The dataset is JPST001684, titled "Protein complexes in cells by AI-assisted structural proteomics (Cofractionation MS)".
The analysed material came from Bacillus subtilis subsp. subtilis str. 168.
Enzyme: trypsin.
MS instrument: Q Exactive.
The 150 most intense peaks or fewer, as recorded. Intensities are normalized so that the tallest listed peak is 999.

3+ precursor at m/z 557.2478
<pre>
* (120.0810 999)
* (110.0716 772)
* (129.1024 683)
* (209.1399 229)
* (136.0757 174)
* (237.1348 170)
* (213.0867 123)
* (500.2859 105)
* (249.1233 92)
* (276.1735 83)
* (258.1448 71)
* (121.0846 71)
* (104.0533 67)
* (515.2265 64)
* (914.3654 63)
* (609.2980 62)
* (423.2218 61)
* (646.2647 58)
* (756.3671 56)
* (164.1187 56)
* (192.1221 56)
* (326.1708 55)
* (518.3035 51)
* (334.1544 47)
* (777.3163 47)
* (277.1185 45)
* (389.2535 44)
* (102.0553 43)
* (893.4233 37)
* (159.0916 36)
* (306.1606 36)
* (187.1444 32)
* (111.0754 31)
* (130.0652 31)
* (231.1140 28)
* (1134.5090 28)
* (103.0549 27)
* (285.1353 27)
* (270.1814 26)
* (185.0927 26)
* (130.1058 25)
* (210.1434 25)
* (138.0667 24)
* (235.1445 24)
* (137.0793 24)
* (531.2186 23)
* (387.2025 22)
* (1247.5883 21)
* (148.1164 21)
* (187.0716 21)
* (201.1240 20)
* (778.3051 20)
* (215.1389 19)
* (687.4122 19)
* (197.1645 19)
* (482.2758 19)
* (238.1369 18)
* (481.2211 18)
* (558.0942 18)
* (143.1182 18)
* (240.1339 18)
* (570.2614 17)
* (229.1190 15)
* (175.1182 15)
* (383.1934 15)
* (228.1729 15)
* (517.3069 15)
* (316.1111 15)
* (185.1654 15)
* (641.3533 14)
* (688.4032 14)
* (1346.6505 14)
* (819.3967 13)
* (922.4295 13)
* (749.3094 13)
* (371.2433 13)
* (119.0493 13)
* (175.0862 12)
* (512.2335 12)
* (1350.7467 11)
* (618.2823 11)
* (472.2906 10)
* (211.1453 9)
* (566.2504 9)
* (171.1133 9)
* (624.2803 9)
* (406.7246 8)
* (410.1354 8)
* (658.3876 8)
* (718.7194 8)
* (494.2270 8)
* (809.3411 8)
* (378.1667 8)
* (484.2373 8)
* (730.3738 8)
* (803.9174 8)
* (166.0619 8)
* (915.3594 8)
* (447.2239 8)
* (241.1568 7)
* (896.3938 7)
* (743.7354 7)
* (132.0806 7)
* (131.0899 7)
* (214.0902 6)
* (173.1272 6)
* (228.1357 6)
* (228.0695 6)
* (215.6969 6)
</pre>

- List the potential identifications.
  HVYDMMHFWFEK
Confidence in the match: 99%

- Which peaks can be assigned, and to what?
  423.2218 y3, 609.2980 y4, 756.3671 y5, 893.4233 y6, 447.2239 y6++, 237.1348 b2, 515.2265 b4, 646.2647 b5, 777.3163 b6, 914.3654 b7, 531.2186 b8++, 129.1024 y1-H2O, 258.1448 y2-H2O, 209.1399 a2, 749.3094 a6, 249.1233 internal FE-CO, 277.1185 internal FE, 285.1353 internal HF, 306.1606 internal FW-CO, 334.1544 internal FW, 378.1667 internal VYD, 410.1354 internal YDM, 481.2211 internal FWF, 618.2823 internal HFWF, 102.0553 E immonium, 104.0533 M immonium, 110.0716 H immonium, 120.0810 F immonium, 136.0757 Y immonium, 159.0916 W immonium, 111.0754 H immonium M+1, 121.0846 F immonium M+1, 130.1058 y1-H2O M+1, 137.0793 Y immonium M+1, 210.1434 a2 M+1, 211.1453 a2 M+2, 238.1369 b2 M+1

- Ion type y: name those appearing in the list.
  y3, y4, y5 and y6.

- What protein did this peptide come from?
  Trehalose-6-phosphate hydrolase (treA, P39795), residues 184 to 195.

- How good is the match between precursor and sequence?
  Compared with the calculated m/z (557.2479), the error amounts to -0.1 ppm.